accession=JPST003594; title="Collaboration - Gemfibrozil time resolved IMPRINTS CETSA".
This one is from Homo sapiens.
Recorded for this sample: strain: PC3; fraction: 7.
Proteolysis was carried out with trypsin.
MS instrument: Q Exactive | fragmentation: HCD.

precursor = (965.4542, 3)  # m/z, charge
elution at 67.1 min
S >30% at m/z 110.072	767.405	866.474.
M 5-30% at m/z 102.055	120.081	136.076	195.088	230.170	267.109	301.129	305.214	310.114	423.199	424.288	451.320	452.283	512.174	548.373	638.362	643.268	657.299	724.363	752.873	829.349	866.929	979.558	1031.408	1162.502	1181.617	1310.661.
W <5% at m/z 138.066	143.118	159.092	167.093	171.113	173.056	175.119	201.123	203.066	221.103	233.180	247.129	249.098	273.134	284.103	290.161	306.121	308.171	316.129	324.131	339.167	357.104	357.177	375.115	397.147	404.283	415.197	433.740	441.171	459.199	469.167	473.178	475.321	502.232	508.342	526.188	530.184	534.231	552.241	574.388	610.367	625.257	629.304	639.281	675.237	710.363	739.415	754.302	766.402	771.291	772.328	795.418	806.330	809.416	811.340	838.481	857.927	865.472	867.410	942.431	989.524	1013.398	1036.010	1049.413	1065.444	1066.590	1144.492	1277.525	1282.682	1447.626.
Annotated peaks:
102.055 immonium E
110.072 immonium H
120.081 immonium F
136.076 immonium Y
143.118 internal GI-CO
159.092 immonium W
167.093 internal HG-CO
171.113 internal GI
173.056 internal GD
195.088 internal HG
201.123 internal IS
203.066 internal SD
247.129 y2
249.098 internal EH-H2O
267.109 internal EH
273.134 internal YH-CO
301.129 internal YH
305.214 cleaved tag
306.121 internal EHG-H2O
308.171 internal HGI
310.114 internal HGD
316.129 internal WE
324.131 internal EHG
357.177 internal PTGT
375.115 internal GDSD
397.147 internal HGDS
415.197 internal WEV
423.199 internal HGID
424.288 a1
452.283 b1
459.199 internal GTYH
469.167 internal SDEH
473.178 internal YHGD
610.367 a2
625.257 y6-H2O
638.362 b2
643.268 y6
657.299 internal PTGTYH
724.363 b9++
739.415 a3
752.873 b10++
767.405 b3
806.330 y7
809.416 b11++
838.481 a4
857.927 b12-H2O++
866.474 b4
866.929 b12++
979.558 b5
1036.010 b16-H2O++
1065.444 y10
1066.590 b6
1144.492 y11-H2O
1162.502 y11
1181.617 b7
1277.525 y12
1310.661 b8
1447.626 y14
Sequence: (tmtpro)-FWEVISDEHGIDPTGTYHGDSDL
Confidence in the match: 0.99
Calculated mass: 2893.3367 Da
Explained intensity: 79%
Bonds covered: 16 of 22
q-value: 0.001
Observed mass: 2893.341 Da
Stretches of unproven order: T14-T16, H18-S21, D22-L23